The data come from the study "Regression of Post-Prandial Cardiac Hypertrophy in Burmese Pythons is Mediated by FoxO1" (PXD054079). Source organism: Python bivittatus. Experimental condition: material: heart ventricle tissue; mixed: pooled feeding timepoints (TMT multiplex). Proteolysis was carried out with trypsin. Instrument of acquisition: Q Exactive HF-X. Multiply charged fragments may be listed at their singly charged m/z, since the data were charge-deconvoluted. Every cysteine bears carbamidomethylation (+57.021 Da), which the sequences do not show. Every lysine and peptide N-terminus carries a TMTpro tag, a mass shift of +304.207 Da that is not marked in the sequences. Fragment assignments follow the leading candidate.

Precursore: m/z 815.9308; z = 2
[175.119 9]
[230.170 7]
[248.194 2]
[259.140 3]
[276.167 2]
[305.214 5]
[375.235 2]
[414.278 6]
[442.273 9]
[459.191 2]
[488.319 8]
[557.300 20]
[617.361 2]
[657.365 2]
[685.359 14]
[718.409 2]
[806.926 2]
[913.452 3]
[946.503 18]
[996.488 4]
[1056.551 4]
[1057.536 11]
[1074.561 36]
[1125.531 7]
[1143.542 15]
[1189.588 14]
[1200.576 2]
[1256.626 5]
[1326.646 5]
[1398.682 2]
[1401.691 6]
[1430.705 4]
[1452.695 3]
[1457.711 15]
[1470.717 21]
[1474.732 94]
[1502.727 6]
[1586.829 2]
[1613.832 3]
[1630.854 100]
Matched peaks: y1 (175.119), y2-NH3 (259.140), y2 (276.167), cleaved tag (305.214), y3 (375.235), a1 (414.278), b1 (442.273), internal PMTE (459.191), y4 (488.319), b2 (557.300), y5 (617.361), a3 (657.365), b3 (685.359), y6 (718.409), prec-H2O(2+) (806.926), b5 (913.452), y8 (946.503), b6-H2O (996.488), y9-H2O (1056.551), y9-NH3 (1057.536), y9 (1074.561), b7-H2O (1125.531), b7 (1143.542), y10 (1189.588), b8 (1256.626), prec (1630.854)
Ranking:
1. HDQPMTEIVTR, probability 99%
Mods: only the fixed ones
Calculated mass: 1629.8469 Da
Mass error: +0.1 ppm
Explained intensity: 64%
Backbone bonds with an ion: 9 of 10
Species: Python bivittatus
Precursor neutral mass: 1629.847 Da
Order not shown by the fragments: P4-M5